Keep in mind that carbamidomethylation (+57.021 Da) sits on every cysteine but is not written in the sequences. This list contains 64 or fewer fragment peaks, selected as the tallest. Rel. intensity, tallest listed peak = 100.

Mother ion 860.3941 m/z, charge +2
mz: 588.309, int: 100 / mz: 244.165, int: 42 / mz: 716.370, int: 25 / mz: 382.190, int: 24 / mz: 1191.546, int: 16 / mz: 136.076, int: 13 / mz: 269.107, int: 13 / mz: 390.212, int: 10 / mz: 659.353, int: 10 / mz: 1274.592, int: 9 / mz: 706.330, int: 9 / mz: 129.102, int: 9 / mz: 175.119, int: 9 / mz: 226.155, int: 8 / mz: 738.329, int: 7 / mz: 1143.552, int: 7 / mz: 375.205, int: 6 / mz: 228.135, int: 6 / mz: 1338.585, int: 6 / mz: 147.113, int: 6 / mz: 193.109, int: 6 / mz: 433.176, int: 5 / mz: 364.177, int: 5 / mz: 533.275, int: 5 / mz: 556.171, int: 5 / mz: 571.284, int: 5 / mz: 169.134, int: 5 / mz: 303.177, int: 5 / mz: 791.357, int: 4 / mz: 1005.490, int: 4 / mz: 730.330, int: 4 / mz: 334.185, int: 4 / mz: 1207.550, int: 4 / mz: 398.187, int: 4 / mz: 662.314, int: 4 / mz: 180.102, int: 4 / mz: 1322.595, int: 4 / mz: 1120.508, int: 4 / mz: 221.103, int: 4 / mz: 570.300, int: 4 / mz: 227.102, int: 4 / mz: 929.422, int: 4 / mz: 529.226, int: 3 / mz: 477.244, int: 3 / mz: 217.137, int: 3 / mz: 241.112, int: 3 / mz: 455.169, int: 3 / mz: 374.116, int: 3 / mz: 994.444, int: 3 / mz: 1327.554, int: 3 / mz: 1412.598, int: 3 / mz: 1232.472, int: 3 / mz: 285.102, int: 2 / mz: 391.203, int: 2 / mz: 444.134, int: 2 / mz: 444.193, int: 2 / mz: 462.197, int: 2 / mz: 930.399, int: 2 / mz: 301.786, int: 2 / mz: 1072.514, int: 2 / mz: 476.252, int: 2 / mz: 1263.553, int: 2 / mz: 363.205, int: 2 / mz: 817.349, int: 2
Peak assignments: y1-H2O (129.10); y1 (147.11); a2 (217.14); y2-H2O (226.16); y2 (244.17); b3-H2O (364.18); y3 (375.21); b3 (382.19); y4 (476.25); b4 (529.23); y5 (533.28); y6 (662.31); y13-CH4SO^2+ (706.33); y13^2+ (738.33); y7 (791.36); b8 (929.42); y9 (1005.49); y10 (1120.51); y11 (1191.55); y12-CH4SO (1274.59); b12-H2O (1327.55); y12 (1338.59)
Match: LMHM[Oxidation]ADTIEEGTMPK
ID confidence: fairly high, 95%
Competing matches: none close
Calculated monoisotopic mass: 1718.7678 Da
Precursor mass error: +3.4 ppm
Explained intensity: 38%
Cleavages seen: 12 of 14
Order not fixed by the main ion series: L1-M2, T7-I8

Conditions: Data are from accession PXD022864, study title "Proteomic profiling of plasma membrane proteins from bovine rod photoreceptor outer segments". Species in the dataset: Bos taurus and Mus musculus. Proteolysis was carried out with trypsin. Acquisition details: instrument Q Exactive HF, fragmentation HCD.